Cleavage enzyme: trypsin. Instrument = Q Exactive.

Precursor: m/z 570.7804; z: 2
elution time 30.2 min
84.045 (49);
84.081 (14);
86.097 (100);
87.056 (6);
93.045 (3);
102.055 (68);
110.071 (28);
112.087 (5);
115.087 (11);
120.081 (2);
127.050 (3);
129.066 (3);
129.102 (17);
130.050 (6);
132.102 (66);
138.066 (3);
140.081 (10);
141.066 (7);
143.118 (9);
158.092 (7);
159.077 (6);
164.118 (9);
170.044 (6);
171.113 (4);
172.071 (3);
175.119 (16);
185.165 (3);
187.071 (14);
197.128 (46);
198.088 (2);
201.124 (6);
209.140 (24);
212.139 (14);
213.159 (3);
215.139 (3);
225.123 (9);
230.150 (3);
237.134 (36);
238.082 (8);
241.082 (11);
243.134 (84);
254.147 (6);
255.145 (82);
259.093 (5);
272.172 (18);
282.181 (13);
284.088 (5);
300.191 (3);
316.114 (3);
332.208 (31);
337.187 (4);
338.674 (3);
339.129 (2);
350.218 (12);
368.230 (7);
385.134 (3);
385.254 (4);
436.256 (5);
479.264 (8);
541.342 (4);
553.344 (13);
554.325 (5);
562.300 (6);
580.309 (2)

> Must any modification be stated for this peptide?
No, there is none to report.

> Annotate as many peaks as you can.
84.045 = immonium E-H2O; 86.097 = immonium L/I; 87.056 = immonium N; 102.055 = immonium E; 110.071 = immonium H; 132.102 = y1; 159.077 = int GE-CO; 172.071 = int NG; 185.165 = int VI-CO; 187.071 = int GE; 209.140 = a2; 213.159 = int VI; 237.134 = b2; 241.082 = int EE-H2O; 243.134 = y2-H2O; 259.093 = int EE; 316.114 = int GEE; 332.208 = b3-H2O; 338.674 = b6-H2O++; 350.218 = b3; 479.264 = b4; 562.300 = b5-H2O; 580.309 = b5

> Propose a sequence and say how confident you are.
{"HVIETNGEEL": 0.99}

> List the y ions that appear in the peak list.
y1.

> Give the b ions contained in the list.
b2, b3, b4 and b5.